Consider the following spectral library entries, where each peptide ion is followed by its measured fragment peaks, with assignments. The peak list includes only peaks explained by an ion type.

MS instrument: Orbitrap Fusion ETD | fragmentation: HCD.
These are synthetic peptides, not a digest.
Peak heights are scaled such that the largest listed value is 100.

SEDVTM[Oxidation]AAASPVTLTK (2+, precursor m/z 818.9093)
- 332.11 ... 100 [b3]
- 958.56 ... 83 [y10]
- 887.52 ... 79 [y9]
- 816.48 ... 73 [y8]
- 658.41 ... 57 [y6]
- 745.45 ... 48 [y7]
- 1206.64 ... 44 [y12]
- 1105.59 ... 35 [y11]
- 1142.64 ... 26 [y12-CH4SO]
- 462.29 ... 25 [y4]
- 217.08 ... 23 [b2]
- 403.18 ... 23 [a4]
- 786.91 ... 19 [prec-CH4SO++]
- 1041.59 ... 19 [y11-CH4SO]
- 248.16 ... 18 [y2]
- 249.09 ... 14 [internal-TM[Oxidation]]
- 320.13 ... 13 [internal-TM[Oxidation]A]
- 361.24 ... 13 [y3]
- 431.18 ... 12 [b4]
- 532.22 ... 12 [b5]
- 1207.62 ... 12 [y12 iso1]
- 603.82 ... 11 [y12++]
- 189.09 ... 11 [a2]
- 661.24 ... 11 [b6-H2O]
- 316.15 ... 11 [internal-DVT]
- 147.11 ... 11 [y1]
- 514.21 ... 10 [b5-H2O]
- 732.29 ... 9 [b7-H2O]
- 298.14 ... 8 [internal-DVT-H2O]
- 750.30 ... 8 [b7]
- 553.30 ... 8 [y11++]
- 809.90 ... 7 [prec-H2O++]
- 129.10 ... 7 [y1-H2O]
- 757.33 ... 7 [b8-CH4SO]
- 803.32 ... 6 [b8-H2O]
- 787.40 ... 6 [prec-CH4SO++ iso1]
- 512.31 ... 6 [internal-PVTLT]
- 280.17 ... 6 [internal-PVT-H2O]
- 679.27 ... 6 [b6]
- 231.08 ... 5 [internal-TM[Oxidation]-H2O]
- 686.30 ... 5 [b7-CH4SO]
- 298.18 ... 5 [internal-PVT]
- 463.18 ... 5 [internal-DVTM[Oxidation]]
- 219.08 ... 3 [internal-M[Oxidation]A]
- 391.16 ... 3 [internal-TM[Oxidation]AA]
- 201.12 ... 3 [internal-VT]
- 185.09 ... 3 [internal-SP]
Assignment confidence: 99%

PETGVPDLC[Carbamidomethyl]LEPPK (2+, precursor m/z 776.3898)
- 1068.54 ... 100 [y9]
- 341.22 ... 66 [y3]
- 456.24 ... 42 [a5]
- 227.10 ... 34 [b2]
- 385.17 ... 24 [b4]
- 484.24 ... 24 [b5]
- 728.33 ... 20 [internal-PDLC[Carbamidomethyl]LE]
- 199.11 ... 20 [a2]
- 1325.67 ... 18 [y12]
- 328.15 ... 15 [b3]
- 856.45 ... 11 [y7]
- 244.16 ... 9 [y2]
- 1224.62 ... 8 [y11]
- 466.23 ... 8 [b5-H2O]
- 534.78 ... 6 [y9++]
- 767.38 ... 6 [prec-H2O++]
- 486.20 ... 5 [internal-PDLC[Carbamidomethyl]]
- 367.16 ... 5 [b4-H2O]
- 599.29 ... 5 [internal-PDLC[Carbamidomethyl]L]
- 743.37 ... 5 [y6]
- 470.26 ... 5 [y4]
- 1167.60 ... 4 [y10]
- 147.11 ... 4 [y1]
- 129.10 ... 4 [y1-H2O]
- 310.14 ... 4 [b3-H2O]
- 1211.56 ... 4 [b11]
- 452.25 ... 4 [y4-H2O]
- 326.17 ... 4 [internal-PDL]
- 323.21 ... 3 [y3-H2O]
- 258.14 ... 3 [internal-TGV]
- 1193.56 ... 3 [b11-H2O]
- 971.48 ... 3 [y8]
- 288.12 ... 3 [internal-ETG]
- 403.16 ... 3 [internal-C[Carbamidomethyl]LE]
- 1454.72 ... 1 [y13]
- 1050.54 ... 1 [y9-H2O]
- 270.11 ... 1 [internal-ETG-H2O]
Assignment confidence: 99%